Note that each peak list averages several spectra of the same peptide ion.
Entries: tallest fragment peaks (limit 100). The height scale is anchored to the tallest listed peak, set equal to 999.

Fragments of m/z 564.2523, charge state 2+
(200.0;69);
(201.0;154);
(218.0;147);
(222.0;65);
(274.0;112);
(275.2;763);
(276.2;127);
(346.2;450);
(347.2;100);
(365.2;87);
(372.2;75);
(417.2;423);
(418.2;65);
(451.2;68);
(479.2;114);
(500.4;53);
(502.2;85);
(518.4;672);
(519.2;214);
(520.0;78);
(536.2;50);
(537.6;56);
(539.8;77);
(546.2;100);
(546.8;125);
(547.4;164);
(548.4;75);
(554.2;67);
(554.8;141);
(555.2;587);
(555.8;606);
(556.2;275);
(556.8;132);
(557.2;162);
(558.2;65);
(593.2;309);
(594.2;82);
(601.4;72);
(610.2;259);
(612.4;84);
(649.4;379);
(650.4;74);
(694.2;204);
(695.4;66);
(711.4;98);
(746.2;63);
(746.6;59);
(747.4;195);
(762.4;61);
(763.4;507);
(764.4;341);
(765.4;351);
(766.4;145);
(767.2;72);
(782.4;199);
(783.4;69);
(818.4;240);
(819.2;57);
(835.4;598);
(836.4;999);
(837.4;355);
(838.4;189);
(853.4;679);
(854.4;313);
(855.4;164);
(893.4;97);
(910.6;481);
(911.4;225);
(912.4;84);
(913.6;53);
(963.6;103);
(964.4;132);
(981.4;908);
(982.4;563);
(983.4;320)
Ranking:
- GC[Carbamidomethyl]FNMTAAKQ	almost certain
Modifications: carbamidomethylation on C2
Molecular formula: C46H74N14O15S2
Monoisotopic mass: 1126.4900 Da
Explained intensity: 54%
Cleavages seen: 8 of 9
Residues whose order the peaks leave open: G1-C2
Assignments: 200.0 = b2-H2O | 218.0 = b2 | 275.2 = y2 | 346.2 = y3 | 365.2 = b3 | 417.2 = y4 | 418.2 = y4 iso1 | 451.2 = a4 | 479.2 = b4 | 500.4 = y5-H2O | 518.4 = y5 | 555.2 = precursor-H2O++ | 593.2 = b5-NH3 | 594.2 = b5-NH3 iso1 | 610.2 = b5 | 649.4 = y6 | 650.4 = y6 iso1 | 694.2 = b6-NH3 | 711.4 = b6 | 763.4 = y7 | 782.4 = b7 | 783.4 = b7 iso1 | 853.4 = b8 | 854.4 = b8 iso1 | 893.4 = y8-NH3 | 910.6 = y8 | 911.4 = y8 iso1 | 964.4 = b9-NH3 | 981.4 = b9 | 982.4 = b9 iso1

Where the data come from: Material from Danio rerio was analysed. Tandem mass spectra were obtained by CID. The fragment scans are low resolution (about ±0.5 m/z).